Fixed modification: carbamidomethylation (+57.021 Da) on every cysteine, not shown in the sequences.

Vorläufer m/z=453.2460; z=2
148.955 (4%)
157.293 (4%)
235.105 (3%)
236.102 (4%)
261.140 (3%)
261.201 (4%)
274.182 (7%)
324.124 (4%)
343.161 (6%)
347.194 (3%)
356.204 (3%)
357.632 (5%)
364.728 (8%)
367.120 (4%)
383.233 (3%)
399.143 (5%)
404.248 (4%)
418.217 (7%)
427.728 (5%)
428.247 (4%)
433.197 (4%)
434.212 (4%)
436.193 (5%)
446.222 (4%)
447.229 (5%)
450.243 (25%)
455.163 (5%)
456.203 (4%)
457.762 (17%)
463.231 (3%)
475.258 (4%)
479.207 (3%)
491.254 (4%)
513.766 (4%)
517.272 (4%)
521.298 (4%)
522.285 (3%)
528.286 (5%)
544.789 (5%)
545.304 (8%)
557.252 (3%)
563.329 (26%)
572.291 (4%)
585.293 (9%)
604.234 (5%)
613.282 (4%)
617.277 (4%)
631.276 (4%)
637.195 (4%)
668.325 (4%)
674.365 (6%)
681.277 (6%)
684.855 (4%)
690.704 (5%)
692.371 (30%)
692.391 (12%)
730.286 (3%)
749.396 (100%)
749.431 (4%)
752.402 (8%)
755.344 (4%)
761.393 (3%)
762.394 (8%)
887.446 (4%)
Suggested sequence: not identified

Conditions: The sample was prepared from Homo sapiens. Conditions of this sample: strain: FreeStyle 293-F; material: cells; treatment: vehicle (DMSO); time: 10 min. enzyme=trypsin.